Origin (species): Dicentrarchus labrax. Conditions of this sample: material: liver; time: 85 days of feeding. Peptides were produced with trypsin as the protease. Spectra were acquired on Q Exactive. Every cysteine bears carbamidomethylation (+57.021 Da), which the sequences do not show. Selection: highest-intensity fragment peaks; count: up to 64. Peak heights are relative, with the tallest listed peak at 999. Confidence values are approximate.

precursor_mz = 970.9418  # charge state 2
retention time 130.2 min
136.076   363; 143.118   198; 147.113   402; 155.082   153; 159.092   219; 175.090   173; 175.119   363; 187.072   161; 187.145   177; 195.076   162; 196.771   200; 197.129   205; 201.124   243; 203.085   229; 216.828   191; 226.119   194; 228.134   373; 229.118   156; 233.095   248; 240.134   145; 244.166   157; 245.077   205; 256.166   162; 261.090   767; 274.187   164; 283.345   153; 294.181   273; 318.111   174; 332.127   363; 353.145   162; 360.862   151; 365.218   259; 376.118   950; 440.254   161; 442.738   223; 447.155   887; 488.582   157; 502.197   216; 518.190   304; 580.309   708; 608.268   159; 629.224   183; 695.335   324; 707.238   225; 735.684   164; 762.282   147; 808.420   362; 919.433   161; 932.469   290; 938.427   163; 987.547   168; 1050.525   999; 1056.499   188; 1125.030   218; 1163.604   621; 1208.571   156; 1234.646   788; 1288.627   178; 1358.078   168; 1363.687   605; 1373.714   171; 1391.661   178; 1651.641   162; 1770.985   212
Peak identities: 147.11 [y1 +K], 294.18 [y2 +F], 365.22 [y3 +A], 580.31 [y5 +NT], 695.34 [y6 +D], 808.42 [y7 +L], 1050.53 [y9 +NQ], 1163.60 [y10 +I], 1234.65 [y11 +A], 1363.69 [y12 +E], 261.09 [b2 +ME], 376.12 [b3 +D], 447.16 [b4 +A], 707.24 [b6 +ME], 233.10 [a2], 175.09 [int. AM-CO], 187.07 [int. DA], 201.12 [int. LD-CO], 203.09 [int. AM], 228.13 [int. IN], 229.12 [int. LD], 245.08 [int. ED], 318.11 [int. DAM], 332.13 [int. AME]
Possible sequences:
1. MEDAMEAINQLDNTAFK: very high
PTMs: none
Chemical formula: C81H129N21O30S2
Matched intensity: 58%
Backbone bonds with an ion: 13 of 16
Protein match: RNA-binding protein 4.1 (rbm4.1, A0A8P4GSS4)
Position in protein: 119-135
Organism: Dicentrarchus labrax
Measured neutral mass: 1939.869 Da
Order not fixed by the main ion series: M1-E2, N9-Q10, N13-T14